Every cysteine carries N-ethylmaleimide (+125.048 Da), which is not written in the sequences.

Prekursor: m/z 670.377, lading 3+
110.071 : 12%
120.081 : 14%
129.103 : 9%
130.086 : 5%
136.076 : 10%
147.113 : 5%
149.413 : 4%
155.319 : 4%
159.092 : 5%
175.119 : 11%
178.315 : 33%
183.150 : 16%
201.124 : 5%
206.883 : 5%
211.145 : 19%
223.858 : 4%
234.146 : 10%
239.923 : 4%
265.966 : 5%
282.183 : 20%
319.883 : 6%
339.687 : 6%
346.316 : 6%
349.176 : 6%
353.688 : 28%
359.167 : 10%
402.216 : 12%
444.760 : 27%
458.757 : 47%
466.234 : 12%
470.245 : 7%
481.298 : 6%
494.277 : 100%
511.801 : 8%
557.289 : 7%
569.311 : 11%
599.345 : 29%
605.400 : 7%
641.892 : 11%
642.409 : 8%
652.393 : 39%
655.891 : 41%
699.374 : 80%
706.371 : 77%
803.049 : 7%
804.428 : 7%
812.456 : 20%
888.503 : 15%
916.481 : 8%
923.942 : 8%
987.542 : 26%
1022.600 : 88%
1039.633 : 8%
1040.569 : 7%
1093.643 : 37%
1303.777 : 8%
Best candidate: SRDPLHPLAPLLPGPVDSK
How sure: very high
Calculated mass: 2008.1106 Da; Bond coverage: 11 of 18; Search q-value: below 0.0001; Observed mass: 2008.109 Da; Specificity: one end was not made by the enzyme
Fragment matches:
110.071 : 12% <H immonium>
120.081 : 14% <?>
129.103 : 9% <y1-H2O>
130.086 : 5% <y1-NH3>
136.076 : 10% <?>
147.113 : 5% <y1>
149.413 : 4% <?>
155.319 : 4% <?>
159.092 : 5% <?>
175.119 : 11% <?>
178.315 : 33% <?>
183.150 : 16% <internal PL-CO>
201.124 : 5% <?>
206.883 : 5% <?>
211.145 : 19% <internal PL>
223.858 : 4% <?>
234.146 : 10% <y2>
239.923 : 4% <?>
265.966 : 5% <?>
282.183 : 20% <internal PLA>
319.883 : 6% <?>
339.687 : 6% <?>
346.316 : 6% <?>
349.176 : 6% <y3>
353.688 : 28% <b6++>
359.167 : 10% <b3>
402.216 : 12% <b7++>
444.760 : 27% <?>
458.757 : 47% <b8++>
466.234 : 12% <internal PGPVD>
470.245 : 7% <?>
481.298 : 6% <?>
494.277 : 100% <b9++>
511.801 : 8% <y10++>
557.289 : 7% <?>
569.311 : 11% <b5>
599.345 : 29% <b11++>
605.400 : 7% <?>
641.892 : 11% <?>
642.409 : 8% <?>
652.393 : 39% <y13++>
655.891 : 41% <b12++>
699.374 : 80% <y7>
706.371 : 77% <b6>
803.049 : 7% <?>
804.428 : 7% <?>
812.456 : 20% <y8>
888.503 : 15% <b17++>
916.481 : 8% <?>
923.942 : 8% <?>
987.542 : 26% <b9>
1022.600 : 88% <y10>
1039.633 : 8% <?>
1040.569 : 7% <?>
1093.643 : 37% <y11>
1303.777 : 8% <y13>

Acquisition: Species listed for the study: Yarrowia lipolytica and Rhodotorula toruloides. Digestion protease: trypsin. Fragmentation | HCD.